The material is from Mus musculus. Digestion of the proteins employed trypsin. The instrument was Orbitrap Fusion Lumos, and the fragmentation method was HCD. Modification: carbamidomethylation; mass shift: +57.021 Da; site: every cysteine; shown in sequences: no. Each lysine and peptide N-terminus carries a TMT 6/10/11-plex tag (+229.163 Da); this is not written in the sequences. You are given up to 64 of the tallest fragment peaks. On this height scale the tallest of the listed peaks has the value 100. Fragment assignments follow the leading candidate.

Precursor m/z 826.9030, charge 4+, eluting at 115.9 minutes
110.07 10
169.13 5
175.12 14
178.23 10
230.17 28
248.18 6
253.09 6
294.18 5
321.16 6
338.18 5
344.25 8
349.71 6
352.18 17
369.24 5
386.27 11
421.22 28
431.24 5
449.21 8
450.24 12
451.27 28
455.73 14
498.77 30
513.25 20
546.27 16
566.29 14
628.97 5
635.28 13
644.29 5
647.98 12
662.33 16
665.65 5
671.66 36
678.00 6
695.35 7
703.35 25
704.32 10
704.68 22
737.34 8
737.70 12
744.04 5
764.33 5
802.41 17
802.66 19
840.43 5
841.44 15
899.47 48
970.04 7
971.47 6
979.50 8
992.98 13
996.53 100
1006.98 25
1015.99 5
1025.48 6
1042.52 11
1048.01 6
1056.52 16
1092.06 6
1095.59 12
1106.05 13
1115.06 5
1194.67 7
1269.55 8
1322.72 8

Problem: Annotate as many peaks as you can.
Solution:
H immonium 110.07
y1 175.12
intact tag 230.17
internal-HD 253.09
internal-VPP 294.18
y2-NH3 321.16
y2 338.18
y5(2+) 352.18
b1 386.27
b5(2+) 421.22
internal-PPVH 431.24
internal-PVHD 449.21
y7(2+) 450.24
y3 451.27
b6-H3PO4(2+) 455.73
y8(2+) 498.77
b7-H3PO4(2+) 513.25
internal-PPVHD 546.27
y4 566.29
b9-H3PO4(2+) 635.28
y5 703.35
b14(3+) 704.32
b15(3+) 737.34
b11-H3PO4(2+) 764.33
b5 841.44
y7 899.47
b13-H3PO4(2+) 971.47
y8-NH3 979.50
y8 996.53
b14-H3PO4(2+) 1006.98
b7-H3PO4 1025.48
b15-H3PO4(2+) 1056.52
y9 1095.59
b16-H3PO4(2+) 1106.05
y10 1194.67
b9-H3PO4 1269.55
y12 1322.72

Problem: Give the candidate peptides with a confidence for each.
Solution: RPNEDS(ph)DEDEEKGAVVPPVHDIYR
Assignment confidence: 99%
Could also be: none found

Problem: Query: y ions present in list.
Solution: y1, y2, y3, y4, y5, y7, y8, y9, y10 and y12.

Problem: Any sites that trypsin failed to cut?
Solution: 1 missed: after K12.

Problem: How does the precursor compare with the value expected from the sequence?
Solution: Taking 826.9026 as the calculated m/z, the error equals +0.4 ppm.

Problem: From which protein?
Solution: Cleavage stimulation factor subunit 3 (Cstf3, Q99LI7), residues 686 to 709 (other genes whose proteins hold it: 1).